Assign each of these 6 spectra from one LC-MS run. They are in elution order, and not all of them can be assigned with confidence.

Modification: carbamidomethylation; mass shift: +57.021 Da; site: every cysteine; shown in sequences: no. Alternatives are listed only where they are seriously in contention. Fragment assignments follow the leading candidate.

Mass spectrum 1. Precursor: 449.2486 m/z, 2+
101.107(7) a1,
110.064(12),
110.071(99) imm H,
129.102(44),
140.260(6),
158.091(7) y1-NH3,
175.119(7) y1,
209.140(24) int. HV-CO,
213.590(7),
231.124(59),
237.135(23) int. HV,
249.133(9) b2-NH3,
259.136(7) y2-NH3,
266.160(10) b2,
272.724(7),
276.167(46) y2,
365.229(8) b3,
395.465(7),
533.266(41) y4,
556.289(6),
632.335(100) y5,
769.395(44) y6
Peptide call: KHVQETR
Posterior probability: 0.99
Elemental formula: C37H64N14O12
Mass error: -0.2 ppm
Organism: Homo sapiens

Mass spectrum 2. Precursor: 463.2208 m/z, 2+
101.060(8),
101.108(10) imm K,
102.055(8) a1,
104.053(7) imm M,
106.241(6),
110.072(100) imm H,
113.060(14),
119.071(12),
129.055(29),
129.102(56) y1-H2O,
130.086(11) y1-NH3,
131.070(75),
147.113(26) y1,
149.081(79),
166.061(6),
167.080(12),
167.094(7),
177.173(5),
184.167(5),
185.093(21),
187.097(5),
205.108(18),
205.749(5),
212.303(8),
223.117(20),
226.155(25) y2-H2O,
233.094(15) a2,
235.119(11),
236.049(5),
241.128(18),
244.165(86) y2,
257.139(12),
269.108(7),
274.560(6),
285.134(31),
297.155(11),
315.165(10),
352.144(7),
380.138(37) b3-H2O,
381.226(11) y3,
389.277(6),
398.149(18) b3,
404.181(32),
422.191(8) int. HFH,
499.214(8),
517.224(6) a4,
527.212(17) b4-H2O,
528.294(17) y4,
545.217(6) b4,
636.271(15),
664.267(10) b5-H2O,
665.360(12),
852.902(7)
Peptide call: EMHFHPK
Posterior probability: 0.99
Elemental formula: C42H60N12O10S
Mass error: -0.6 ppm
Organism: Homo sapiens

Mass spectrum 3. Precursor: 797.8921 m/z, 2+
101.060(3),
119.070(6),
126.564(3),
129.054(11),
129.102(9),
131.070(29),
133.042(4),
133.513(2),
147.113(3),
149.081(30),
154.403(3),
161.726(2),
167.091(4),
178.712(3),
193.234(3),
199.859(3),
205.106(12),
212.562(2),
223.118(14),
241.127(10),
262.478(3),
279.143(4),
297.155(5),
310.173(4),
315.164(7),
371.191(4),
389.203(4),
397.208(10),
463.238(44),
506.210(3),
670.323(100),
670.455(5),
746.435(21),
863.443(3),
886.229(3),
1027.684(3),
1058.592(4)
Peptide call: none found

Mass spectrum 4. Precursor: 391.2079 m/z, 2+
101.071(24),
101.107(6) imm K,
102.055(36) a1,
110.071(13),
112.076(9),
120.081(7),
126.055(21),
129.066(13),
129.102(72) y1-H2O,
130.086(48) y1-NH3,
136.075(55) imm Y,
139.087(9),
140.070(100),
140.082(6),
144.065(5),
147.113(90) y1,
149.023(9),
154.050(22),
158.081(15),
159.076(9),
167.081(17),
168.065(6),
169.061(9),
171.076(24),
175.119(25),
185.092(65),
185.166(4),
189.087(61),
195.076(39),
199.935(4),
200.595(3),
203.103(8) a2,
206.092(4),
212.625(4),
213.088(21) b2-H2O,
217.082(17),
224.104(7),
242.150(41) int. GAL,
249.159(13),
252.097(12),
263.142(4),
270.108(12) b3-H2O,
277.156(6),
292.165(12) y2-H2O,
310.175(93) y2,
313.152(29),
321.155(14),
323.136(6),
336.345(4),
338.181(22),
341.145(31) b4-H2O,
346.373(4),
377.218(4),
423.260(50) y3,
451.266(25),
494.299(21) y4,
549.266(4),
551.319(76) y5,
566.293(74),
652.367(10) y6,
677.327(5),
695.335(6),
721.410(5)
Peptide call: ETGALYK
Posterior probability: 0.99
Elemental formula: C35H56N8O12
Mass error: -0.7 ppm
Organism: Homo sapiens

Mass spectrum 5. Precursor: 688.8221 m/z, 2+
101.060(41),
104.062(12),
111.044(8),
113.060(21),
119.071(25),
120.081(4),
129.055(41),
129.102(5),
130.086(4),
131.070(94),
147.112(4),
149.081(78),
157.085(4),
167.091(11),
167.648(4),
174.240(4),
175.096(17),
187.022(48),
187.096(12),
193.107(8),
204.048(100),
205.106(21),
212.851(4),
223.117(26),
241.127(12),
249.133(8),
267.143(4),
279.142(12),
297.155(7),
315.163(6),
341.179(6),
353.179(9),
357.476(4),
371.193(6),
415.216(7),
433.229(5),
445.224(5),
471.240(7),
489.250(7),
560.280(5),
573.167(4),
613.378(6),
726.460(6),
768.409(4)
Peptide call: unknown

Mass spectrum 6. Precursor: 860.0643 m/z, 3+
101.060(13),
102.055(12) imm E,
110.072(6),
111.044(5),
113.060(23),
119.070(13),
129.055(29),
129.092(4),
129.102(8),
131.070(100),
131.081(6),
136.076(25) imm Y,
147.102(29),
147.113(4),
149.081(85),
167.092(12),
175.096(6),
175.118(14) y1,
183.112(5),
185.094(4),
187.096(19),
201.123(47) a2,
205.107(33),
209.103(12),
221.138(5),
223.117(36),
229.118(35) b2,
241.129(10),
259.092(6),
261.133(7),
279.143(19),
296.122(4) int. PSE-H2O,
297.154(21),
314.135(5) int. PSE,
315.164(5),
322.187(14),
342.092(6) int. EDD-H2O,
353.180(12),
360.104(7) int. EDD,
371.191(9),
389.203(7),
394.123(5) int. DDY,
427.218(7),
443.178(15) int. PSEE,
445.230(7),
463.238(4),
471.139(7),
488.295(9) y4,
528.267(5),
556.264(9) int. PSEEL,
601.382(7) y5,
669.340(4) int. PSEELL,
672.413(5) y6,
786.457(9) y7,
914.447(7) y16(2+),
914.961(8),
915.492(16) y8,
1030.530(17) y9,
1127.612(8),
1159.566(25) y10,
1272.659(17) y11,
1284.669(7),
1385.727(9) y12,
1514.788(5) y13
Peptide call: VEEDDYPSEELLEDENAINAKR
Posterior probability: 0.99
Elemental formula: C108H168N28O45
Mass error: -0.3 ppm
Organism: Homo sapiens

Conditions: Taxonomy: Homo sapiens. Conditions of this sample: material: cultured cells incubated with human plasma; treatment: human plasma and biotin (TurboID proximity labeling); extract: streptavidin pull-down of biotinylated proteins. The proteins had been digested by trypsin. Precursors were fragmented using HCD; instrument: Q Exactive.